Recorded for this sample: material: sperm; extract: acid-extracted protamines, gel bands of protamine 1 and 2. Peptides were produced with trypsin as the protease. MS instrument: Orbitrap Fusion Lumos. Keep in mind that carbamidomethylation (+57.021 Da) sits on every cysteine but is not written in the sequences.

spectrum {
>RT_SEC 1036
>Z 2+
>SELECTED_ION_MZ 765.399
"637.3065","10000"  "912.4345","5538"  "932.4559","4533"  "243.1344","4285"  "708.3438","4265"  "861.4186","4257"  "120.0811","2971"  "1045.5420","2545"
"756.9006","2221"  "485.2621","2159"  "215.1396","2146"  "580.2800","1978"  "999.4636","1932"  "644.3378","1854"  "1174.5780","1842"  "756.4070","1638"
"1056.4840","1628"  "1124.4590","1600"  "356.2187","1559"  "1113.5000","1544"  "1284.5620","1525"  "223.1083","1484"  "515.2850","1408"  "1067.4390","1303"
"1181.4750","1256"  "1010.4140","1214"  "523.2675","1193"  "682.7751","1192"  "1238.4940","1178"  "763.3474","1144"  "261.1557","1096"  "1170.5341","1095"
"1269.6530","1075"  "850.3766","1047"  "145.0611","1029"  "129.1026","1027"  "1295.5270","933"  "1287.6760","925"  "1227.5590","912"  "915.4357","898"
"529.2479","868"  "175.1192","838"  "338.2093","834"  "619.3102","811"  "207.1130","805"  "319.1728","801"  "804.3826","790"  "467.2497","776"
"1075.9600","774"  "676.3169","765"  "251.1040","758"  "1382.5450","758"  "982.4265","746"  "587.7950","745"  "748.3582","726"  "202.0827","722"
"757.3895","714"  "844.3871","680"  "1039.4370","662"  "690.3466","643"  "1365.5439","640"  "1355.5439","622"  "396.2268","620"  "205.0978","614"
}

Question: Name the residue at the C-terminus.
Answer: Lysine, K.

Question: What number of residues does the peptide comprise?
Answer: Residues: 14.

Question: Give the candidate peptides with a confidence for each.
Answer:
- EILELAGNASRDNK (confidence 99%)

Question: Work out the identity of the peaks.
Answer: 129.10 y1-H2O, 215.14 a2, 243.13 b2, 261.16 y2, 338.21 b3-H2O, 356.22 b3, 467.25 b4-H2O, 485.26 b4, 523.27 y10^2, 587.80 y11^2, 619.31 y5, 644.34 y12^2, 690.35 y6, 844.39 y8-NH3, 861.42 y8, 915.44 y9-NH3, 932.46 y9, 1045.54 y10, 1174.58 y11, 1269.65 b12, 1287.68 y12

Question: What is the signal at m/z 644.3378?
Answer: m/z 644.3378 = y12^2; the last 12 residues (LELAGNASRDNK), charge 2+.

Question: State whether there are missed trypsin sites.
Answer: Cleavage did not occur after R11; the total is 1.

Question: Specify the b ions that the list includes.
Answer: b2, b3, b4 and b12.